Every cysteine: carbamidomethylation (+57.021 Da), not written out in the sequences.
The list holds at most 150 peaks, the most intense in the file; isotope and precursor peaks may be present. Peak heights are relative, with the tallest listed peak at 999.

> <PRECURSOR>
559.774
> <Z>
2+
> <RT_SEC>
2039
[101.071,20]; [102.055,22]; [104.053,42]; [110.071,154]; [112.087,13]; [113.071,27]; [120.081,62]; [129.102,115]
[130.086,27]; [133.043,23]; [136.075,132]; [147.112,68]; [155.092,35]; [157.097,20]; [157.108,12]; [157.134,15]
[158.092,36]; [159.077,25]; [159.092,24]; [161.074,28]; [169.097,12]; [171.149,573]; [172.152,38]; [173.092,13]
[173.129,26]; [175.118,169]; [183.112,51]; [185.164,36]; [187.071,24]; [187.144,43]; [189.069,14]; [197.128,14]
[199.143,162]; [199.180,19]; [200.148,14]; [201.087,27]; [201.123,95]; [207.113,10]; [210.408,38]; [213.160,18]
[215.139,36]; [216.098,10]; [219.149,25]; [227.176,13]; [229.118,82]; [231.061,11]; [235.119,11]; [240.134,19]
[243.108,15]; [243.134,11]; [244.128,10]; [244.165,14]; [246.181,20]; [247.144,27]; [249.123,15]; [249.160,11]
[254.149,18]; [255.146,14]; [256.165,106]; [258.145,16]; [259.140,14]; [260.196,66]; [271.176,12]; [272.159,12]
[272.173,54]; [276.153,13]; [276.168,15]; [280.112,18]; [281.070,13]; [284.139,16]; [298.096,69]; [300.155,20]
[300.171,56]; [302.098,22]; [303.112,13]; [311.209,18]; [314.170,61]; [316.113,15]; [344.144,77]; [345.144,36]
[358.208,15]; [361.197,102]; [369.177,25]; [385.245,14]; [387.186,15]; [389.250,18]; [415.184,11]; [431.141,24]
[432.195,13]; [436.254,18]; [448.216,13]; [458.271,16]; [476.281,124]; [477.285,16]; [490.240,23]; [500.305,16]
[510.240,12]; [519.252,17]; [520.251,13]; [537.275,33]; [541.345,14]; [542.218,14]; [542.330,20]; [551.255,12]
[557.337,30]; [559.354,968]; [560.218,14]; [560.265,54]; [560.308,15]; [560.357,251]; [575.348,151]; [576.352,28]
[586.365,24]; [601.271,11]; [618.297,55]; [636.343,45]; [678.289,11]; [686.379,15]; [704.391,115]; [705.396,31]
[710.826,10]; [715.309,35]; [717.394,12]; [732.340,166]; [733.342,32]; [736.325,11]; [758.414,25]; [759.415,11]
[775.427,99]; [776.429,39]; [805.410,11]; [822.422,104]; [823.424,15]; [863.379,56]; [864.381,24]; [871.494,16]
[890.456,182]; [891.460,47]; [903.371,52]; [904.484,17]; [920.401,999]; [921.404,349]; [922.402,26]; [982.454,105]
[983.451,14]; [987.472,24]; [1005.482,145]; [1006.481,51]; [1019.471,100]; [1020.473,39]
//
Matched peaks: 101.071 is Q immonium; 102.055 is E immonium; 104.053 is M immonium; 112.087 is R-17 immonium; 129.102 is int. VG-28; 157.097 is int. VG; 157.108 is y1-18; 158.092 is y1-17; 159.092 is W immonium; 161.074 is int. GM-28; 171.149 is a2; 172.152 is a2 M+1; 175.118 is y1; 189.069 is int. GM; 199.143 is b2; 200.148 is b2 M+1; 243.108 is int. NQ; 256.165 is b3; 303.112 is int. GMN; 361.197 is y2; 432.195 is y6^2+; 490.240 is y3; 510.240 is y8^2+; 551.255 is precursor-17^2+; 601.271 is y4-17; 618.297 is y4; 715.309 is y5-17; 732.340 is y5; 733.342 is y5 M+1; 863.379 is y6; 864.381 is y6 M+1; 903.371 is y7-17; 920.401 is y7; 921.404 is y7 M+1; 922.402 is y7 M+2; 1019.471 is y8; 1020.473 is y8 M+1
Candidate: VVGMNQEWR
Confidence: 99%
PTMs: none | Molecular formula: C48H75N15O14S | Monoisotopic mass: 1117.5339 Da | Matched intensity: 41% | Backbone bonds with an ion: 8 of 8 | Protein: procollagen-lysine 5-dioxygenase (LOC116302656, A0A6P8IM08) | Location: 65-73 | Neutral mass: 1117.533 Da | Residues whose order the peaks leave open: none

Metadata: Organism: Actinia fragacea. Proteolysis was carried out with trypsin. The instrument used was Q Exactive HF.